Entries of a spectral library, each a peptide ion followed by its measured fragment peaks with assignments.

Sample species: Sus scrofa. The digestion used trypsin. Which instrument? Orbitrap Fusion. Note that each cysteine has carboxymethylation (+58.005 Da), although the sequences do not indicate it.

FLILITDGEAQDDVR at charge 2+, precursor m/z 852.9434
143.117	69	?
168.064	31	?
173.459	111	?
173.494	999	?
173.507	99	?
175.118	70	y1
199.180	97	int. LI-CO
204.086	74	?
227.175	124	int. LI
233.164	240	a2
261.160	482	b2
274.187	220	y2
329.223	77	?
340.260	74	int. LIL
374.244	553	b3
389.213	52	y3
442.306	39	?
459.333	121	a4
487.328	306	b4
504.241	35	y4
572.418	46	a5
600.411	57	b5
602.325	43	?
632.305	60	y5
703.337	157	y6
756.080	40	?
756.330	44	?
758.077	36	?
758.324	69	?
758.577	59	?
760.310	60	?
760.565	54	?
763.340	63	?
766.303	37	?
767.344	76	?
767.594	38	?
768.068	41	?
769.803	41	?
770.048	45	?
773.843	35	?
774.090	41	?
774.340	45	?
777.557	31	?
778.103	70	?
778.353	143	?
778.603	115	?
785.055	35	?
792.298	34	?
832.376	51	y7
887.392	59	?
889.403	374	y8
1001.472	31	?
1004.431	320	y9
1088.466	40	?
1105.475	971	y10
1115.506	52	?
1200.564	34	?
1218.561	502	y11
1228.592	76	?
1255.574	32	?
1331.641	270	y12
1332.643	290	y12 isotope
1444.728	65	y13
1501.238	31	?
Assignment confidence: 0.99